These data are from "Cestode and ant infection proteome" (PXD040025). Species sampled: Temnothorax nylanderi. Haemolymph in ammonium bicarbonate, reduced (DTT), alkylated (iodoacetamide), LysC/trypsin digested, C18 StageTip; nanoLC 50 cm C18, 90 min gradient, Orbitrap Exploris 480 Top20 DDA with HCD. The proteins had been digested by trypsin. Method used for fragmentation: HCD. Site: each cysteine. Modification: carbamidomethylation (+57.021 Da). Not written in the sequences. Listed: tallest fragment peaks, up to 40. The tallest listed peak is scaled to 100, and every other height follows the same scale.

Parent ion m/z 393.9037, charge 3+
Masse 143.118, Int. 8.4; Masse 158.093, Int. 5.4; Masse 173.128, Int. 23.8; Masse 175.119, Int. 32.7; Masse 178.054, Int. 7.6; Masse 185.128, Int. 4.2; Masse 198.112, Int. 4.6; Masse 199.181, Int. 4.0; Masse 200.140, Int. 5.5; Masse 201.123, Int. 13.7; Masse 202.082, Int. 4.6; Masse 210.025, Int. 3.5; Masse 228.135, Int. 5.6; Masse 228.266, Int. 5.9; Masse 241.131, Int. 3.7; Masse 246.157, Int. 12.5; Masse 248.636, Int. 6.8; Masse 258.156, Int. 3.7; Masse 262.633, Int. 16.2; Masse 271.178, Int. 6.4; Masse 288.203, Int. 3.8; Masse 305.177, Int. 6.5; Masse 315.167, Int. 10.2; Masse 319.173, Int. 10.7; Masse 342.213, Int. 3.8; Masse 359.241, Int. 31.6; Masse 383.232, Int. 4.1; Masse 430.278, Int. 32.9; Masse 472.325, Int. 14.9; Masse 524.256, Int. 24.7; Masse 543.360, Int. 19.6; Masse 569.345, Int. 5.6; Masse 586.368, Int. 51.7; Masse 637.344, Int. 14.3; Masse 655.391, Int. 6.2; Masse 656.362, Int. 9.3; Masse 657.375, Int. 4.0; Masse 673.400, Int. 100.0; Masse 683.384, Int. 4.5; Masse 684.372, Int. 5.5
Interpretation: TRHELLAALR
Certainty: near certain, 99%
Formula: C51H90N18O14
Monoisotopic mass: 1178.6884 Da
Error: +0.7 ppm
Explained intensity: 39%
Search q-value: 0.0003
Protein: Serpin B3 (DBV15_00165, A0A4V3SA21)
Protein positions: 505-514
Precursor neutral mass: 1178.689 Da
Stretches of unproven order: T1-R2
Explained peaks:
- y4, 430.278
- y1, 175.119
- y3, 359.241
- b4, 524.256
- y5, 543.360
- b4++, 262.633
- b5, 637.344
- b5++, 319.173
- y2-NH3, 271.178
- y1-NH3, 158.093
- b3++, 198.112
- y2, 288.203
- y3-NH3, 342.213
- b2-NH3, 241.131
- b2, 258.156